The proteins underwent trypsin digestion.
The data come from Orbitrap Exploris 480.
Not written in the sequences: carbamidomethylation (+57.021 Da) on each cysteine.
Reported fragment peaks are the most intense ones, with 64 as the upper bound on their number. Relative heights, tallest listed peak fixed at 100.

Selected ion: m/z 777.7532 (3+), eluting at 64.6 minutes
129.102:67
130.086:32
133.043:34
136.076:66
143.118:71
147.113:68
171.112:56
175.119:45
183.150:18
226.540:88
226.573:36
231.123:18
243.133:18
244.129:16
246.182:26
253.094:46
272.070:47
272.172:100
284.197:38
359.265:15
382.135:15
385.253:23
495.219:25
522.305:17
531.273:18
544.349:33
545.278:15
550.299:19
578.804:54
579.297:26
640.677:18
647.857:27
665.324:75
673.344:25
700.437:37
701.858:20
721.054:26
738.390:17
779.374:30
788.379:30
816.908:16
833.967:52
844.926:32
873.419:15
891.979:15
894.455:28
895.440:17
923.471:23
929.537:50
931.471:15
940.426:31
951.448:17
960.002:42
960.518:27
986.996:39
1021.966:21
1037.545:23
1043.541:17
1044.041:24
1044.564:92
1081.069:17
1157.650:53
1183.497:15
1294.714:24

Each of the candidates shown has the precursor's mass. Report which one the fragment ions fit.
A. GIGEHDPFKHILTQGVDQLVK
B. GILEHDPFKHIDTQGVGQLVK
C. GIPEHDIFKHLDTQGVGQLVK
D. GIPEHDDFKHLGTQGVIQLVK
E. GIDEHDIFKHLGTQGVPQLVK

Option B.

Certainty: 99%
Peak identities: y1-H2O (129.102); y1-NH3 (130.086); a2 (143.118); y1 (147.113); b2 (171.112); int(LE) (243.133); y2 (246.182); int(HD) (253.094); b3 (284.197); y3 (359.265); int(EHD) (382.135); int(LEHD) (495.219); a5 (522.305); y5 (544.349); b5 (550.299); b10-H2O^2 (578.804); b10-NH3^2 (579.297); y12^2 (647.857); b6 (665.324); y7 (700.437); b12^2 (701.858); y19^3 (721.054); int(PFKHID) (738.390); y15^2 (833.967); b15^2 (844.926); b16^2 (894.455); y9 (929.537); y17^2 (960.002); b18^2 (986.996); b9 (1037.545); b19^2 (1043.541); b19^2 13C (1044.041); y10 (1044.564); y19^2 (1081.069); y11 (1157.650); y12 (1294.714)